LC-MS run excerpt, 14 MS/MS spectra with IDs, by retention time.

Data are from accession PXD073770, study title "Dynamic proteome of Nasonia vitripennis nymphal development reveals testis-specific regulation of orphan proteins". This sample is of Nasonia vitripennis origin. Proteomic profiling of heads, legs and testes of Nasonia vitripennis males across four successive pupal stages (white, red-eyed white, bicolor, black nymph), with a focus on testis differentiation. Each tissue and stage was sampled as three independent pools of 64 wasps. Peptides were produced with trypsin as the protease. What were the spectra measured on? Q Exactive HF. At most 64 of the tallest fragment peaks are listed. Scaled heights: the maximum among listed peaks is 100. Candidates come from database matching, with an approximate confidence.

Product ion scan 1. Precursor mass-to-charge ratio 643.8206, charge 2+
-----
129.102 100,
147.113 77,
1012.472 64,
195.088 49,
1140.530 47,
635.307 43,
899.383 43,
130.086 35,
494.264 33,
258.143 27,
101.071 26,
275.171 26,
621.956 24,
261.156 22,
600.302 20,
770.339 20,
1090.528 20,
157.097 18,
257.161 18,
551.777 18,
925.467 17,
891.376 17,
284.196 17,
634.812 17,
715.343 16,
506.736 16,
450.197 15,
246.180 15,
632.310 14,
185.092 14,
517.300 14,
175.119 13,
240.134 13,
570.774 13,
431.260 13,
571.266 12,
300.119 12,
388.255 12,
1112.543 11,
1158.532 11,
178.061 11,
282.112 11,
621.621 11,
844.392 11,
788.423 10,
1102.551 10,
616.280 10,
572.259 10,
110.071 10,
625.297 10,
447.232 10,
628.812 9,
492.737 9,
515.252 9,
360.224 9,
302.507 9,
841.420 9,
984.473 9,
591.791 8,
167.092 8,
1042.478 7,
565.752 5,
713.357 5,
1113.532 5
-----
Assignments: {"imm. Q": 101.07, "y1-H2O": 129.10, "y1-NH3": 130.09, "y1": 147.11, "a2": 157.10, "b2": 185.09, "y2-H2O": 257.16, "y2-NH3": 258.14, "y2": 275.17, "b3-H2O": 282.11, "b3": 300.12, "y3": 388.26, "b8++": 450.20, "y8++": 494.26, "b9++": 506.74, "y4": 517.30, "y9++": 551.78, "b10++": 570.77, "y10-NH3++": 591.79, "y10++": 600.30, "precursor-H2O++": 634.81, "precursor-NH3++": 635.31, "b7": 770.34, "y6": 788.42, "b8": 899.38, "a9": 984.47, "b9": 1012.47, "y9": 1102.55, "b10": 1140.53}
Matches:
  SPDQARDELQK [confident, 99%]

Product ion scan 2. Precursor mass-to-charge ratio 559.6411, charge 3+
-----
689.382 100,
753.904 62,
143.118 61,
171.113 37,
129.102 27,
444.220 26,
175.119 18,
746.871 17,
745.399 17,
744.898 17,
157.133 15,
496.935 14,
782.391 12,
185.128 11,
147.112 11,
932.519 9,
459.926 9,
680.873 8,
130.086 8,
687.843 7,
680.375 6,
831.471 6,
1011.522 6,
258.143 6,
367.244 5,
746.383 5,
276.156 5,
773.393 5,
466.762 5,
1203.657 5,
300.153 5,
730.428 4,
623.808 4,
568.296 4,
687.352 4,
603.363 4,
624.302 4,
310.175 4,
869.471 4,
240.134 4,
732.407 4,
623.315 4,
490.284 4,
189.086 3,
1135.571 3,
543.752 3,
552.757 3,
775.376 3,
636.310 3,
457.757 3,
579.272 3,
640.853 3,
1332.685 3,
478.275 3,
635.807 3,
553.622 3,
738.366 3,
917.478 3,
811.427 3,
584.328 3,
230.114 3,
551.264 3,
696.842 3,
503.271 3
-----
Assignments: {"a2": 143.12, "b2": 171.11, "y1": 175.12, "b3": 300.15, "internal PIR": 367.24, "y4": 444.22, "b9-NH3++": 457.76, "y13+++": 459.93, "y12++": 640.85, "y13-H2O++": 680.38, "y13-NH3++": 680.87, "y13++": 689.38, "y14-H2O++": 744.90, "y14-H2O++ isotope": 745.40, "y7": 746.38, "y14++": 753.90, "y10": 1011.52}
Matches:
  AVEPIRPPASSKPGDR [probable, 90%]

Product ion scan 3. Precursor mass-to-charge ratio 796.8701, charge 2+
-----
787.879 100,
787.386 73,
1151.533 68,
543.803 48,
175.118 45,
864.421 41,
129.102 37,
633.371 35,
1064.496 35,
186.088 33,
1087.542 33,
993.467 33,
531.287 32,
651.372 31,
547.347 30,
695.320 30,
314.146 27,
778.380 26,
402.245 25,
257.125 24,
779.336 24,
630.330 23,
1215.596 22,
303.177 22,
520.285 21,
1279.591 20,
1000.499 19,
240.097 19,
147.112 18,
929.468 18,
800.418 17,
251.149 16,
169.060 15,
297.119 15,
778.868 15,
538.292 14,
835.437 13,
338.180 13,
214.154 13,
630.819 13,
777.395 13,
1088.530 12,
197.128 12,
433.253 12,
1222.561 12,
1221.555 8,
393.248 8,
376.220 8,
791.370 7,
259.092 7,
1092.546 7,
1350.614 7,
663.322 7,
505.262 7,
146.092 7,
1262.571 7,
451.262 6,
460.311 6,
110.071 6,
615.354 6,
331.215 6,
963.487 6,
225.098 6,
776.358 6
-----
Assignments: {"b2-NH3": 169.06, "y1": 175.12, "b2": 186.09, "internal QQ": 257.13, "b3-NH3": 297.12, "y2": 303.18, "b3": 314.15, "y3": 402.25, "y4": 531.29, "y12-H2O++": 695.32, "y6": 777.40, "y7-CH4SO": 800.42, "y7": 864.42, "y8-CH4SO": 929.47, "y8": 993.47, "y9-CH4SO": 1000.50, "y9": 1064.50, "y10-CH4SO": 1087.54, "y10": 1151.53, "y11-CH4SO": 1215.60, "y11-NH3": 1262.57, "y11": 1279.59}
Matches:
  GQQQSAESM(ox)VEVQR [confident, 99%]
Looks chimeric with: QLEEEQAMKETQK (2+, m/z 796.39): y1 147.11, y3 376.22, y4 505.26, y7 835.44, y8 963.49, y11 1350.61

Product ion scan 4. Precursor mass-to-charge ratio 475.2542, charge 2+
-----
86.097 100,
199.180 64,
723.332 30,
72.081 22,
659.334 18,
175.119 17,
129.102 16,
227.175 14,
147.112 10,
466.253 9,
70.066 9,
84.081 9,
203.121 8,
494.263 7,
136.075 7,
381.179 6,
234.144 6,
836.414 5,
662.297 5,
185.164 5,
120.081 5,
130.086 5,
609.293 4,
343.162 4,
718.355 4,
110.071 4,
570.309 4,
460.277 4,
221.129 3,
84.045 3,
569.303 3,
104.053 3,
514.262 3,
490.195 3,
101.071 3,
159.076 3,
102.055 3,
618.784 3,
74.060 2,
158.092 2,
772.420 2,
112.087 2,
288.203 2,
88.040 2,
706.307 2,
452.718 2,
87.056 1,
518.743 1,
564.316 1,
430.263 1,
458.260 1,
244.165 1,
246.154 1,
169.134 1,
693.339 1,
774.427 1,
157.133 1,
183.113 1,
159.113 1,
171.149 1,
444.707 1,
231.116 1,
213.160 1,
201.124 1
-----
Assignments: {"imm. K-NH3": 84.08, "imm. L/I": 86.10, "imm. N": 87.06, "imm. D": 88.04, "imm. M": 104.05, "y1-H2O": 129.10, "y1-NH3": 130.09, "y1": 147.11, "a2": 199.18, "b2": 227.18, "y2": 234.14, "internal IND": 343.16, "y3": 381.18, "y4-CH4SO": 430.26, "precursor-H2O++": 466.25, "internal NDLM(ox)": 490.20, "y4": 494.26, "y5": 609.29, "y6-CH4SO": 659.33, "y6-NH3": 706.31, "y6": 723.33, "y7-CH4SO": 772.42, "y7": 836.41}
Matches:
  IINDLM(ox)SK [confident, 99%]

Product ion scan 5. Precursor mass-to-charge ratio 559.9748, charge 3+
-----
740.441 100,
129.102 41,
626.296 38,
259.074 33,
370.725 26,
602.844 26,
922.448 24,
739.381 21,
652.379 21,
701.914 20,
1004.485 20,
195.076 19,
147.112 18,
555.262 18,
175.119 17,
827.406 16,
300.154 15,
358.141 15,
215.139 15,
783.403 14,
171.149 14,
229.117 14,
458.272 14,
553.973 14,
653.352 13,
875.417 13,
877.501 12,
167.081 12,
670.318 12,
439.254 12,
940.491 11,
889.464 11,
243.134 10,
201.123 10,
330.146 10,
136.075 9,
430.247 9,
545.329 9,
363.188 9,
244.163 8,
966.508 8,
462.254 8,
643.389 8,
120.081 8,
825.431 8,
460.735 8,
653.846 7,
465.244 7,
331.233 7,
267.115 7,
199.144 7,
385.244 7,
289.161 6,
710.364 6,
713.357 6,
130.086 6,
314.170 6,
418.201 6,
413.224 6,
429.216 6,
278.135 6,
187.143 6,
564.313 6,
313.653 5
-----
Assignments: {"internal VV-CO": 171.15, "y1": 175.12, "internal VV": 199.14, "b2-NH3": 259.07, "internal VVD": 314.17, "b3-NH3": 358.14, "y7++": 370.73, "y8-H2O++": 430.25, "y8++": 439.25, "y4": 458.27, "b8-H2O++": 460.74, "internal DVLH": 465.24, "y10++": 545.33, "precursor-H2O+++": 553.97, "y11++": 602.84, "y6": 643.39, "y12++": 652.38, "b6-H2O": 670.32, "y13++": 701.91, "y7": 740.44, "b7-H2O": 783.40, "y8": 877.50}
Matches:
  QM(ox)VVDVLHPGKPSVR [confident, 99%]
Looks chimeric with: KMNPEINIIAHENR (3+, m/z 560.29): y2 289.16, y4 555.26, y5 626.30, y6 739.38, b7 827.41, b8 940.49, y8 966.51

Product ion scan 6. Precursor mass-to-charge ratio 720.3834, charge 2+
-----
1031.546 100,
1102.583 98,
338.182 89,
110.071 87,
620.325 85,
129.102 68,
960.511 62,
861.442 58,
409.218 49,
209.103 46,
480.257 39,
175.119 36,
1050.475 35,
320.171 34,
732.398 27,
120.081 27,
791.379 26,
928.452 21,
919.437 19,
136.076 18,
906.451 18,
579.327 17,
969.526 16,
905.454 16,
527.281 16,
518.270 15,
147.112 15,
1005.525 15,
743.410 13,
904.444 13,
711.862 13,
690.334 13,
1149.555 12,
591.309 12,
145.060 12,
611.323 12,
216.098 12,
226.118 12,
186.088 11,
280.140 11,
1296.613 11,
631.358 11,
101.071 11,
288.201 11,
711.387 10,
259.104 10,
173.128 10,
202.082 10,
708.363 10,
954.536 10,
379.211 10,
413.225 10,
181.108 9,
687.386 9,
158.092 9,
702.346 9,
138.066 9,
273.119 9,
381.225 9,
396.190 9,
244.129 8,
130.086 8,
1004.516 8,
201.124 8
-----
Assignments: {"imm. Q": 101.07, "imm. H": 110.07, "y1-NH3": 158.09, "a2": 173.13, "y1": 175.12, "internal HA-CO": 181.11, "b2": 201.12, "internal HA": 209.10, "internal TN": 216.10, "internal HAA": 280.14, "b3-H2O": 320.17, "b3": 338.18, "internal HAAV": 379.21, "a4": 381.23, "b4": 409.22, "b5": 480.26, "y4": 518.27, "b6": 579.33, "y11-H2O++": 611.32, "y11++": 620.33, "y5": 631.36, "b7": 708.36, "precursor-NH3++": 711.86, "y6": 732.40, "y7": 861.44, "y8": 960.51, "y9": 1031.55, "y10": 1102.58}
Matches:
  SLHAAVETLTNQR [confident, 99%]
Looks chimeric with: SGNSSSSQEFVMQTNYTHR (3+, m/z 720.65): b2 145.06, b3 259.10, y3 413.23, y5 690.33, y6 791.38, y7 919.44, y8 1050.48, y10 1296.61

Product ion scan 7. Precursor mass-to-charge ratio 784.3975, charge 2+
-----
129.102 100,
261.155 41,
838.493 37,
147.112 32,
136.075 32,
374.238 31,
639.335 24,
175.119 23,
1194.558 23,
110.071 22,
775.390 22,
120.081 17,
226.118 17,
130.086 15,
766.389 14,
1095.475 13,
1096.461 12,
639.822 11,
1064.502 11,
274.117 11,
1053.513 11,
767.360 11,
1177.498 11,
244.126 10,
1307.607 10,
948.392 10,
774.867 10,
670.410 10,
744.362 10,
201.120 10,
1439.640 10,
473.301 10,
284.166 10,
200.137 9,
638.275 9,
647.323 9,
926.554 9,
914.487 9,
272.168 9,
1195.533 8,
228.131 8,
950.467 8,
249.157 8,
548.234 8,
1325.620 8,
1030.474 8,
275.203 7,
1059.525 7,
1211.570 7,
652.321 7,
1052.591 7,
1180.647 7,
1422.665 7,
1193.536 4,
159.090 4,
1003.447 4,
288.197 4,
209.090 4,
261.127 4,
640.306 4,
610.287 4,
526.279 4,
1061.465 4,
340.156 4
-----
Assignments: {"imm. F": 120.08, "y1-H2O": 129.10, "y1-NH3": 130.09, "y1": 147.11, "b2-NH3": 226.12, "y2-NH3": 244.13, "y2": 261.16, "b3-NH3": 340.16, "y3": 374.24, "y4": 473.30, "precursor-H2O++": 775.39, "b9": 1095.48, "b10": 1194.56, "y12-NH3": 1422.67}
Matches:
  KNNFNTDNFVLNK [probable, 90%]

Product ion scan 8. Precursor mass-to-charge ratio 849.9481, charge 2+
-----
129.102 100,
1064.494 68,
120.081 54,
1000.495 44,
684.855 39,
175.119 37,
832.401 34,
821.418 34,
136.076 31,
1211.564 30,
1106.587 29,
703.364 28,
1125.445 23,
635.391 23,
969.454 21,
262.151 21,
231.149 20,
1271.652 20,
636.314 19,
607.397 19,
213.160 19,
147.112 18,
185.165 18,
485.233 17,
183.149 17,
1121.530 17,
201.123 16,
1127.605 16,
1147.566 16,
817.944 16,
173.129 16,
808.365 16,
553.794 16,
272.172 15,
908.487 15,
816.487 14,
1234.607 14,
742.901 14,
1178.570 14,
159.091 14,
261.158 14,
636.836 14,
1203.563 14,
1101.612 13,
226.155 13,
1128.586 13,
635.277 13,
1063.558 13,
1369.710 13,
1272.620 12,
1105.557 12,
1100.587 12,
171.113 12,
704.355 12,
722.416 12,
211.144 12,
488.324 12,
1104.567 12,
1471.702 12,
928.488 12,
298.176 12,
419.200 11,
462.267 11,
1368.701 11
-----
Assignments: {"imm. F": 120.08, "y1-H2O": 129.10, "y1": 147.11, "b2-NH3": 211.14, "b4": 488.32, "a5": 607.40, "b5": 635.39, "precursor-CH4SO++": 817.94, "y9-CH4SO": 1000.50, "y9": 1064.49, "y10-CH4SO": 1147.57, "y10": 1211.56, "y12": 1471.70}
Matches:
  KVFLFPLM(ox)TEDQSK [probable, 90%]
Looks chimeric with: RFDTDGFNGDFASFHETGC(cam)IPR (3+, m/z 849.38): y1 175.12, y2 272.17, b5 635.28, y7 832.40, y8 969.45, y10 1203.56

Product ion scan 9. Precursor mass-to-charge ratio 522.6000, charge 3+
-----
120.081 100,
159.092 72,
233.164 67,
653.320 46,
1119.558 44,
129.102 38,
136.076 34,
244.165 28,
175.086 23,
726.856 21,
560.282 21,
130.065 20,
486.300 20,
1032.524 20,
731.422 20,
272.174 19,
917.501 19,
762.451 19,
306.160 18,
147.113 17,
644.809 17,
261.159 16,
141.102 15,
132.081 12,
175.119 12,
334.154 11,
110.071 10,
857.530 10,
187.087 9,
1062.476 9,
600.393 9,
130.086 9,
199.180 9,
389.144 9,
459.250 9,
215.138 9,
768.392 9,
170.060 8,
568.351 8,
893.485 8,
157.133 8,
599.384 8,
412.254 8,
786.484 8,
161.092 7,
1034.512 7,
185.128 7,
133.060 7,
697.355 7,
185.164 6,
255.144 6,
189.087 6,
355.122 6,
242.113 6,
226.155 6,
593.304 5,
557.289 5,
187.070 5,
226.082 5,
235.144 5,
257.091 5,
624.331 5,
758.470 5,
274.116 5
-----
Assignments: {"imm. F": 120.08, "y1-H2O": 129.10, "y1-NH3": 130.09, "imm. Y": 136.08, "y1": 147.11, "imm. W": 159.09, "y2-H2O": 226.16, "a2": 233.16, "y2": 244.17, "b2": 261.16, "internal WS": 274.12, "internal FW-CO": 306.16, "internal FW": 334.15, "internal WSD": 389.14, "y4": 412.25, "y7++": 459.25, "y9++": 560.28, "y5": 568.35, "y10-NH3++": 644.81, "y10++": 653.32, "y11++": 726.86, "y6": 731.42, "y7": 917.50, "y8": 1032.52, "y9": 1119.56}
Matches:
  IFWSDWYRPAPK [confident, 99%]

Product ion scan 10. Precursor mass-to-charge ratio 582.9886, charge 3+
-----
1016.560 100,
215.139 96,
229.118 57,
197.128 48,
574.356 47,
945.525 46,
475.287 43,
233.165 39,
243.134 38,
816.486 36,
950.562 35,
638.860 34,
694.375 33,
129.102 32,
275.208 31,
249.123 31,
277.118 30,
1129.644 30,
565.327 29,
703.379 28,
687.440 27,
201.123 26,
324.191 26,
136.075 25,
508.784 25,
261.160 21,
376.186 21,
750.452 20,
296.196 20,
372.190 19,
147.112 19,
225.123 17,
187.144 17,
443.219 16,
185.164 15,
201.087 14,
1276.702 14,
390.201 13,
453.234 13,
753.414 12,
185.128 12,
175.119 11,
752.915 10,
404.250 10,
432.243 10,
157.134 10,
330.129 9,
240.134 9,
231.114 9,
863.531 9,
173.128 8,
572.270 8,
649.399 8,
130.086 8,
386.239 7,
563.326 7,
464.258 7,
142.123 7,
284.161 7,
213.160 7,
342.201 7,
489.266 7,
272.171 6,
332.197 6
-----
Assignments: {"y1-H2O": 129.10, "y1-NH3": 130.09, "y1": 147.11, "internal LA-CO": 157.13, "internal LA": 185.13, "internal LV-CO": 185.16, "internal AE": 201.09, "internal VE-CO": 201.12, "internal LV": 213.16, "a2": 215.14, "b2-H2O": 225.12, "internal VE": 229.12, "internal FL-CO": 233.17, "b2": 243.13, "internal EF-CO": 249.12, "internal FL": 261.16, "y2": 275.21, "internal EF": 277.12, "b3-H2O": 324.19, "internal AEE": 330.13, "internal FLA": 332.20, "b3": 342.20, "internal EFL-H2O": 372.19, "internal VEF": 376.19, "y3-H2O": 386.24, "internal EFL": 390.20, "y3": 404.25, "b4-H2O": 453.23, "y8-H2O++": 464.26, "y4": 475.29, "y9++": 508.78, "y10++": 565.33, "y5": 574.36, "y11++": 638.86, "y6": 687.44, "y12-H2O++": 694.38, "y12++": 703.38, "y13++": 752.92, "y13++ isotope": 753.41, "y7": 816.49, "y8": 945.53, "y9": 1016.56, "y10": 1129.64, "y11": 1276.70}
Matches:
  ELVEFLAEEIVAEKK [confident, 99%]

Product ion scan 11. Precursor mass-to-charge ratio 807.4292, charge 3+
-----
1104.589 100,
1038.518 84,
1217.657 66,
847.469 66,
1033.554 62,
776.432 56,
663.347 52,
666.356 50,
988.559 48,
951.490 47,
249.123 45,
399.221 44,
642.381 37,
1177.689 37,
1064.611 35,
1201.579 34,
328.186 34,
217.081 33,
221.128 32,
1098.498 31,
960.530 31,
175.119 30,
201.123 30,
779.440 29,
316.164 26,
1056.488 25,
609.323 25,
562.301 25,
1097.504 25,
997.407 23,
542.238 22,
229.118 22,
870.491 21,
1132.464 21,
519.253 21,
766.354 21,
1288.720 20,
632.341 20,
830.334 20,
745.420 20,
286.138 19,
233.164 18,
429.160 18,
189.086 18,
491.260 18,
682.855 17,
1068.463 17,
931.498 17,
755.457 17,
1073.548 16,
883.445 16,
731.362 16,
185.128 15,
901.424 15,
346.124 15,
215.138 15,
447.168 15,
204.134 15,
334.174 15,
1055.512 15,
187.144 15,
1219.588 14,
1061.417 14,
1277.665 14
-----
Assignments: {"a2": 189.09, "y2-NH3": 201.12, "b2": 217.08, "b3": 346.12, "b4-H2O": 429.16, "b4": 447.17, "y5": 491.26, "y6": 562.30, "y7": 663.35, "y8": 776.43, "y9": 847.47, "y13": 1277.67}
Matches:
  SEETILNDKLSETLALTAAAMAK [probable, 90%]
Looks chimeric with: ANETPVGLAGYFYSGDISQIYR (3+, m/z 807.73): y1 175.12, y5 666.36, y6 779.44, y8 951.49, y9 1038.52, y10 1201.58

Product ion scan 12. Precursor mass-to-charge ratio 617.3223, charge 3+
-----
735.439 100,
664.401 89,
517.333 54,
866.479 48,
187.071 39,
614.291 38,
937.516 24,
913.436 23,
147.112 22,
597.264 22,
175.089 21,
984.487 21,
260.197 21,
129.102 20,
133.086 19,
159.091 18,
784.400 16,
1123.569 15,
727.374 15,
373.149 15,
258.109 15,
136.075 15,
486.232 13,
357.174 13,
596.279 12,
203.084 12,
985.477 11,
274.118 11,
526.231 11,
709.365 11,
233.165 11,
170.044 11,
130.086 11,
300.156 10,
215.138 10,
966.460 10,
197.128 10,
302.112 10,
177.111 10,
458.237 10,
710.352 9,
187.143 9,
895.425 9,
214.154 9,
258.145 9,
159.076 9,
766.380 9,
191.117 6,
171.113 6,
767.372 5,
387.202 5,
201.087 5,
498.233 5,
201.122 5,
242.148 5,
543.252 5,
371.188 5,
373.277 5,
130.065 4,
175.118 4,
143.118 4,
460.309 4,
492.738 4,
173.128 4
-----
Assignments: {"y1-H2O": 129.10, "y1-NH3": 130.09, "internal LG-CO": 143.12, "y1": 147.11, "internal GE-CO": 159.08, "imm. W": 159.09, "internal LG": 171.11, "internal SL-CO": 173.13, "internal AM-CO": 175.09, "internal GE": 187.07, "y3++": 187.14, "internal EA": 201.09, "internal SL": 201.12, "internal AM": 203.08, "a2": 214.15, "b2": 242.15, "internal GEA": 258.11, "internal GSL": 258.15, "y2": 260.20, "internal DW-CO": 274.12, "internal LGE": 300.16, "internal DW": 302.11, "b3": 357.17, "internal ALGE": 371.19, "internal DWA": 373.15, "y3": 373.28, "y4": 460.31, "internal IDWA": 486.23, "y5": 517.33, "b4-NH3": 526.23, "b4": 543.25, "b5-H2O": 596.28, "b5-NH3": 597.26, "b5": 614.29, "y6": 664.40, "b6-H2O": 709.37, "b6-NH3": 710.35, "b6": 727.37, "y7": 735.44, "b7-H2O": 766.38, "b7-NH3": 767.37, "b7": 784.40, "y8": 866.48, "b8-H2O": 895.43, "b8": 913.44, "y9": 937.52, "b9-H2O": 966.46, "b9": 984.49, "y11": 1123.57}
Matches:
  QIDWALGEAMAFGSLLK [confident, 99%]

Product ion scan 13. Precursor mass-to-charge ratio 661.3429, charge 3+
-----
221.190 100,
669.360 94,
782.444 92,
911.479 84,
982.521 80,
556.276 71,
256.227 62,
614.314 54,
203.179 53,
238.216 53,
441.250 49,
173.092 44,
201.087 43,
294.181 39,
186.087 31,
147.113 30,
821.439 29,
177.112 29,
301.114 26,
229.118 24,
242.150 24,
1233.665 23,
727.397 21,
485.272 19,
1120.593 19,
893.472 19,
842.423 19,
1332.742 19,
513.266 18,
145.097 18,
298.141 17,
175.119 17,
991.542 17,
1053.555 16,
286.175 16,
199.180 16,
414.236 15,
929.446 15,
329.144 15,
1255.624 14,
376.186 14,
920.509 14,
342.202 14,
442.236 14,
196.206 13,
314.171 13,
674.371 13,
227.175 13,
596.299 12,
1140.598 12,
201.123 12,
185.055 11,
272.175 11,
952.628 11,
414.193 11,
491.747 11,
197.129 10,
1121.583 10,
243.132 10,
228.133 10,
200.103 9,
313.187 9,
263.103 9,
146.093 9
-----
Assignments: {"a2": 145.10, "y1": 147.11, "b2": 173.09, "internal LI-CO": 199.18, "internal QA": 200.10, "internal AE": 201.09, "internal ID-CO": 201.12, "internal LI": 227.18, "internal ID": 229.12, "internal IQ": 242.15, "internal EI": 243.13, "internal DF": 263.10, "b3": 286.18, "y2": 294.18, "internal AIQ": 313.19, "internal AEI": 314.17, "internal QAE": 329.14, "internal LID": 342.20, "internal IDF": 376.19, "b4": 414.24, "y3": 441.25, "b5": 485.27, "y4": 556.28, "b6-H2O": 596.30, "b6": 614.31, "y5": 669.36, "b7": 727.40, "y6": 782.44, "b8": 842.42, "y7-H2O": 893.47, "y7": 911.48, "y8": 982.52, "y9": 1053.56, "y10": 1140.60, "y11": 1255.62}
Matches:
  TAIQAEIDSAAELIDFFK [confident, 99%]

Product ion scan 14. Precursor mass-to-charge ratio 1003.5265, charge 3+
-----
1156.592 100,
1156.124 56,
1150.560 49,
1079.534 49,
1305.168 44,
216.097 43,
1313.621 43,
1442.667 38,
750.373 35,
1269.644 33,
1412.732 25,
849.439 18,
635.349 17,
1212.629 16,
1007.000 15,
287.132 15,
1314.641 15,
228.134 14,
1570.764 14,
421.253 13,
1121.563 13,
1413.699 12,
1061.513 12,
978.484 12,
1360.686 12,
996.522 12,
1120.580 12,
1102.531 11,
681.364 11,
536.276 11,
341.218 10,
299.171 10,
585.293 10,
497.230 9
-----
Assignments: {"internal SQ": 216.10, "internal NI": 228.13, "internal ASQ": 287.13, "internal ANI": 299.17, "internal QVL": 341.22, "y3": 421.25, "y4": 536.28, "b6": 585.29, "y5": 635.35, "b7-NH3": 681.36, "y6": 750.37, "y7": 849.44, "y8": 978.48, "b10": 996.52, "y17++": 1007.00, "y9-H2O": 1061.51, "y9": 1079.53, "y19++": 1120.58, "b21-NH3++": 1121.56, "y10": 1150.56, "y21++": 1212.63, "y22++": 1269.64, "y23++": 1305.17, "y11": 1313.62, "y24-NH3++": 1360.69, "y25++": 1412.73, "y12": 1442.67, "y13": 1570.76}
Matches:
  LASQANIAQVLSELKEYATEVDVDFVR [confident, 99%]